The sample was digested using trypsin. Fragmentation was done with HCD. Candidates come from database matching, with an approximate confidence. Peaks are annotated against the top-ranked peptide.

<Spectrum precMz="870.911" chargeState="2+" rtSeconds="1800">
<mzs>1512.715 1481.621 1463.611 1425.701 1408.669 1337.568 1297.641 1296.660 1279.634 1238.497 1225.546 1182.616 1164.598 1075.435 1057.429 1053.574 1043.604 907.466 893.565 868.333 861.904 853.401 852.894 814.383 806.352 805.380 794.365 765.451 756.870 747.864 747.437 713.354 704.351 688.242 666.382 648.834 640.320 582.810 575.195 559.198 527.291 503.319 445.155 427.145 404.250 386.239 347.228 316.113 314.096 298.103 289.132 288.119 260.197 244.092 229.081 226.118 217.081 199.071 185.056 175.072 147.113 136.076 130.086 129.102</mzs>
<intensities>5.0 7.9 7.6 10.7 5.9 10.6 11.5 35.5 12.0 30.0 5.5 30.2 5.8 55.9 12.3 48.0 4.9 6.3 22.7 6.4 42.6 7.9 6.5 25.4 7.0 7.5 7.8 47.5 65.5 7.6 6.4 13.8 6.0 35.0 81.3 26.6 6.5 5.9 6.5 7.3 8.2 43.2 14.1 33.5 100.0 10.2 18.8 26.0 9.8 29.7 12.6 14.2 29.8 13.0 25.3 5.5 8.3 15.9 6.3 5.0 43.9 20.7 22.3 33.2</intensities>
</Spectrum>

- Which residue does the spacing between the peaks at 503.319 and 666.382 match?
  Gap 163.063: tyrosine (Y), residue mass 163.063.

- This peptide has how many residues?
  Number of residues: 15.

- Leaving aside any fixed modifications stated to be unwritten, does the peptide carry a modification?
  Yes, record acetylation on the N-terminus and carbamidomethylation on C7.

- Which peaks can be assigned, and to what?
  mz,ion
147.113,y1 +K
260.197,y2 +L
347.228,y3 +S
404.250,y4 +G
503.319,y5 +V
666.382,y6 +Y
765.451,y7 +V
1053.574,y9 +C[+57.0215]K
527.291,y9^2
1182.616,y10 +E
1296.660,y11 +N
648.834,y11^2
1425.701,y12 +E
713.354,y12^2
756.870,y13^2 +S
814.383,y14^2 +D
229.081,b2 +[+42.0106]-AD
316.113,b3 +S
445.155,b4 +E
559.198,b5 +N
688.242,b6 +E
1075.435,b9 +C[+57.0215]KV
1238.497,b10 +Y
1337.568,b11 +V
1481.621,b13 +GS
129.102,y1-H2O
130.086,y1-NH3
386.239,y4-H2O
747.437,y7-H2O
1164.598,y10-H2O
582.810,y10-H2O^2
1279.634,y11-NH3
640.320,y11-NH3^2
1408.669,y12-NH3
704.351,y12-H2O^2
747.864,y13-H2O^2
805.380,y14-H2O^2
298.103,b3-H2O
427.145,b4-H2O
1057.429,b9-H2O
1463.611,b13-H2O
288.119,a3
861.904,p-H2O^2
199.071,int. SE-H2O
217.081,int. SE
244.092,int. EN
289.132,int. C[+57.0215]K
136.076,imm(Y)

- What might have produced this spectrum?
  [+42.0106]-ADSENEC[+57.0215]KVYVGSLK
P(correct): 99%
Could also be: none

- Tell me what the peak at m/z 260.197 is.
  m/z 260.197 is labelled y2, which refers to the last 2 residues (LK), charge 1+.

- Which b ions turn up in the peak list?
  b2, b3, b4, b5, b6, b9, b10, b11 and b13.